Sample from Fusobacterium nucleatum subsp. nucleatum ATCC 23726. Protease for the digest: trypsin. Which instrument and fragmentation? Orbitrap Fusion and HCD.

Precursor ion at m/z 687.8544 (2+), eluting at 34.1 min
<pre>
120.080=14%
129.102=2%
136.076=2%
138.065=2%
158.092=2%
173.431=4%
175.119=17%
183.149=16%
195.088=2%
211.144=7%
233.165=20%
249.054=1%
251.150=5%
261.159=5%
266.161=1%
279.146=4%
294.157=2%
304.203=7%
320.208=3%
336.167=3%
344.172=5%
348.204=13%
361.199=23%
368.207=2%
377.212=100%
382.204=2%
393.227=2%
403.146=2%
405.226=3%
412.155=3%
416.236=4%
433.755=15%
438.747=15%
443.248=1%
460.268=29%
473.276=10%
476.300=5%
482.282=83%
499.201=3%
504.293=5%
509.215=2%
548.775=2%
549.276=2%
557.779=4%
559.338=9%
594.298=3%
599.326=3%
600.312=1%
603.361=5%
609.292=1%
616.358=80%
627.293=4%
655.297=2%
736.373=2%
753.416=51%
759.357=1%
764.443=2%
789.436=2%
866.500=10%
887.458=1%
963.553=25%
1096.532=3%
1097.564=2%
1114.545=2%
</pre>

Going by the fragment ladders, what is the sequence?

Taking the precursor at m/z 687.8544 with its charge of 2+, we get a neutral mass of 1373.694 Da.

y ladder from the C-terminus, baseline water + proton = 19.018:
y1 175.119: +156.101 = R
y2 361.199: +186.080 = W
y3 460.268: +99.069 = V
y4 559.338: +99.070 = V
y5 616.358: +57.020 = G
y6 753.416: +137.058 = H
y7 866.500: +113.084 = L/I
y8 963.553: +97.053 = P
y9 1114.545: +150.992 = C(+47.98)
Intact peptide (MH+) less the final y ion: 260.16 = a gap that could be F + L/I

The b ions, taken from the N-terminus, build up from a proton (1.007):
b2 261.159: +260.152 = a gap that could be F + L/I
b3 412.155: +150.996 = C(+47.98)
b ion 759.357: +347.202 = a stretch that the mass alone does not identify

Partial sequence: {260.152}C[Trioxidation]PLHGVVWR. Any L could be I.

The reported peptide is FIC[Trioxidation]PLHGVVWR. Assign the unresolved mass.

FI weighs 260.152, for the gap of 260.152.
Its calculated mass is 1373.691 Da, and the precursor gives 1373.694.

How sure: highly likely
Peak assignments: 377.21 y6^2+, 482.28 y8^2+, 616.36 y5, 753.42 y6, 460.27 y3, 963.55 y8, 361.20 y2, 233.17 a2, 175.12 y1, 183.15 internal PL-CO, 433.76 y7^2+, 120.08 Imm-F, 348.20 internal PLH, 866.50 y7, 559.34 y4, 211.14 internal PL, 261.16 b2, 504.29 internal PLHGV, 344.17 y2-NH3, 251.15 internal LH, 603.36 internal PLHGVV, 557.78 y9^2+, 599.33 y5-NH3, 412.16 b3, 499.20 internal C[Trioxidation]PLH, 405.23 internal PLHG, 294.16 internal HGV, 1114.55 y9, 195.09 internal HG, 158.09 y1-NH3, 393.23 internal HGVV, 759.36 b6, 249.05 internal C[Trioxidation]P